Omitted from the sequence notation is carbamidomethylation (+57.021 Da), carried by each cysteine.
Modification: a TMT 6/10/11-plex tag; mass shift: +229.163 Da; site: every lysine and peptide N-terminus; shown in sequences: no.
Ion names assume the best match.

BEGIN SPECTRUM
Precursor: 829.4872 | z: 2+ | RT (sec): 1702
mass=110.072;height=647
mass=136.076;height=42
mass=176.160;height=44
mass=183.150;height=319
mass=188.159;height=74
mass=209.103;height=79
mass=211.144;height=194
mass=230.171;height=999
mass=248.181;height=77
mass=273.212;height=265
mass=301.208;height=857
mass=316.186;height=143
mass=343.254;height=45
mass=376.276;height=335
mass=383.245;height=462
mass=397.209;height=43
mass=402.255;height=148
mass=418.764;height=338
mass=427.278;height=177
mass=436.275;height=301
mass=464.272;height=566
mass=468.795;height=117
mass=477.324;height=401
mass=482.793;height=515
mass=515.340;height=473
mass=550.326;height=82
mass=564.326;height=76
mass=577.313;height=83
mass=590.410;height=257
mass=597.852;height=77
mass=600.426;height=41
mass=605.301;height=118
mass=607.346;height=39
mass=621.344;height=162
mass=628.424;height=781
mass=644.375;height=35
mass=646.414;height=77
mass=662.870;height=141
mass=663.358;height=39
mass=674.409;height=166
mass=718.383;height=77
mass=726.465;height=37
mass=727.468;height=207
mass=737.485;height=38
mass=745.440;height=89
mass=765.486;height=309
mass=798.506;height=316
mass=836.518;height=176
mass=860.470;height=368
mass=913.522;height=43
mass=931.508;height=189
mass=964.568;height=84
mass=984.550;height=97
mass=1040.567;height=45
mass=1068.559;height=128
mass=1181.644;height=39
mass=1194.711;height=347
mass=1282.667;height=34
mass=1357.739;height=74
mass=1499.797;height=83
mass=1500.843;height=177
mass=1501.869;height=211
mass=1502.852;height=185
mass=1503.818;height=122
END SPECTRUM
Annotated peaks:
- y1 +K, 376.276
- y2 +T, 477.324
- y3 +L, 590.410
- y4 +H, 727.468
- y5 +A, 798.506
- y6 +D, 913.522
- y9 +PLA, 1194.711
- y9^2, 597.852
- b1 +A, 301.208
- b2 +Y, 464.272
- b4 +PL, 674.409
- b5 +A, 745.440
- b6 +D, 860.470
- b7 +A, 931.508
- b8 +H, 1068.559
- b9 +L, 1181.644
- a1, 273.212
- a2, 436.275
- a4, 646.414
- a8, 1040.567
- int(PL-CO), 183.150
- int(AH), 209.103
- int(PL), 211.144
- int(PLAD), 397.209
- int(PLADAH), 605.301
- imm. H, 110.072
- imm. Y, 136.076
- tag ion, 230.171
Peptide call: AYPLADAHLTK [0.99]
Modifications: only the fixed ones | Elemental formula: C71[13C]8H126N16[15N]2O20 | Calculated mass: 1656.9605 Da | Backbone bonds with an ion: 9 of 10 | Protein: NHP2-like protein 1 (SNU13, P55769) | Taxon: Homo sapiens | Precursor neutral mass: 1656.960 Da | Order not shown by the fragments: P3-L4

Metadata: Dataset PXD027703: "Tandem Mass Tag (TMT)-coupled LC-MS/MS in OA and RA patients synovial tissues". Sample origin: Homo sapiens. Experimental condition: run type: fraction series; material: synovial tissue; mixed groups: rheumatoid arthritis pools and osteoarthritis pools; extract: high pH reversed-phase peptide fraction. The digest was prepared with trypsin. Precursors were fragmented using HCD; instrument: Q Exactive.